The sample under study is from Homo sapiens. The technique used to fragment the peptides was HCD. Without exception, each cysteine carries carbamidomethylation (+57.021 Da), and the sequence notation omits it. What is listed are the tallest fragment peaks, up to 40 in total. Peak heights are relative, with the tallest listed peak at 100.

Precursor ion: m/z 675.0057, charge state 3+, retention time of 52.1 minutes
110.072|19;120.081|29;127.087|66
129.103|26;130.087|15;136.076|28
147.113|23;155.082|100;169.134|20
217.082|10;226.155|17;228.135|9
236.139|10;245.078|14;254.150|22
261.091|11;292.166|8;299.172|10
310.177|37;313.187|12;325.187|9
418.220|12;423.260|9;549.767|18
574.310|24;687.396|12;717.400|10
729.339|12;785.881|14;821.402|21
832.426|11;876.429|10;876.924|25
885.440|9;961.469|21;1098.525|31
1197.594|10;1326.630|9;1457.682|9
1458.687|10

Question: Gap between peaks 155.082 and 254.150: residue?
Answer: It works out to 99.068, which fits valine (V) (residue mass 99.068).

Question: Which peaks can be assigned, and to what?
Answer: 147.113: y1+ +K | 310.177: y2+ +Y | 423.260: y3+ +L | 717.400: y5+ +FF | 832.426: y6+ +D | 961.469: y7+ +E | 1098.525: y8+ +H | 549.767: y8++ | 1197.594: y9+ +V | 1326.630: y10+ +E | 1457.682: y11+ +M | 729.339: y11++ | 785.881: y12++ +L | 821.402: y13++ +A | 885.440: y14++ +Q | 155.082: b2+ +GP | 254.150: b3+ +V | 129.103: y1-H2O+ | 130.087: y1-NH3+ | 292.166: y2-H2O+ | 876.429: y14-H2O++ | 876.924: y14-NH3++ | 236.139: b3-H2O+ | 127.087: a2+ | 226.155: a3+ | 217.082: internal ED-CO | 228.135: internal VQ | 245.078: internal ED | 261.091: internal ME | 299.172: internal VQA | 313.187: internal QAL | 325.187: internal PVQ | 110.072: H immonium | 120.081: F immonium | 136.076: Y immonium | 1458.687: y11+ isotope

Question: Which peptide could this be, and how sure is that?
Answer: GPVQALMEVHEDFFLYK (confidence 99%)

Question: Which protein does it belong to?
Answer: Tubulointerstitial nephritis antigen-like (TINAGL1, Q9GZM7), residues 361 to 377.